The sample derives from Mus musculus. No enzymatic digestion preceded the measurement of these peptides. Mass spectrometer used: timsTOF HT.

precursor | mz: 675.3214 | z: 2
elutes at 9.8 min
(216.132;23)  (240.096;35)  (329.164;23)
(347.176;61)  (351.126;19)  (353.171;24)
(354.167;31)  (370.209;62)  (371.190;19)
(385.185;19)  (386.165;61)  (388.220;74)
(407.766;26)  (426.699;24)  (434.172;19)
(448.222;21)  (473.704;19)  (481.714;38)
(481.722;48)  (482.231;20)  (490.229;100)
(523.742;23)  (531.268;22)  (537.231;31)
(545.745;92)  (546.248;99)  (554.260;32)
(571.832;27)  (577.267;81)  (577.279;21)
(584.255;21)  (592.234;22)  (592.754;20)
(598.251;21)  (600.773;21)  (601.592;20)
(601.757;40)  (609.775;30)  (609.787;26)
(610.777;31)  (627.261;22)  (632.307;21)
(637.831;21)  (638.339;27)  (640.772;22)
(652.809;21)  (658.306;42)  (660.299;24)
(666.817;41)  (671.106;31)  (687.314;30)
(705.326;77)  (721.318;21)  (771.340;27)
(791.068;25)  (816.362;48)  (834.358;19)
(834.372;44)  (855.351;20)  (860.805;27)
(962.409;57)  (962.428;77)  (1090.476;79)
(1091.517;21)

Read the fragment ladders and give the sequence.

The precursor sits at m/z 675.3214 with charge 2+, so the neutral mass is 1348.628 Da.

The b series is read from the N-terminus and starts from a proton (1.007):
b2 216.132: +215.125 = maybe K + S; order not shown
b3 347.176: +131.044 = M
b4 448.222: +101.046 = T
b5 577.267: +129.045 = E
b6 705.326: +128.059 = Q
b7 834.372: +129.046 = E
b8 962.428: +128.056 = Q
b9 1090.476: +128.048 = Q
Last b ion to MH+ minus water: 241.15 = maybe L/I + Q; order not shown

Result: {215.125}MTEQEQQ{241.15}, incomplete where a mass is shown.

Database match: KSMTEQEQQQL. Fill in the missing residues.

215.125: KS, 215.127 by calculation
241.15: QL, 241.143 by calculation
Whole peptide: calculated 1348.629 Da, measured 1348.628.

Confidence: confident, 99%
Marked peaks:
m/z 216.132: b2
m/z 329.164: b3-18
m/z 347.176: b3
m/z 353.171: b6(2+)
m/z 370.209: y3-18
m/z 371.190: y3-17
m/z 385.185: int(QQQ)
m/z 386.165: int(QEQ)
m/z 388.220: y3
m/z 448.222: b4
m/z 481.714: b8(2+)
m/z 537.231: b9-17(2+)
m/z 545.745: b9(2+)
m/z 546.248: b9(2+) iso1
m/z 577.267: b5
m/z 600.773: b10-18(2+)
m/z 609.775: b10(2+)
m/z 666.817: precursor-17(2+)
m/z 687.314: b6-18
m/z 705.326: b6
m/z 816.362: b7-18
m/z 834.372: b7
m/z 962.428: b8
m/z 1090.476: b9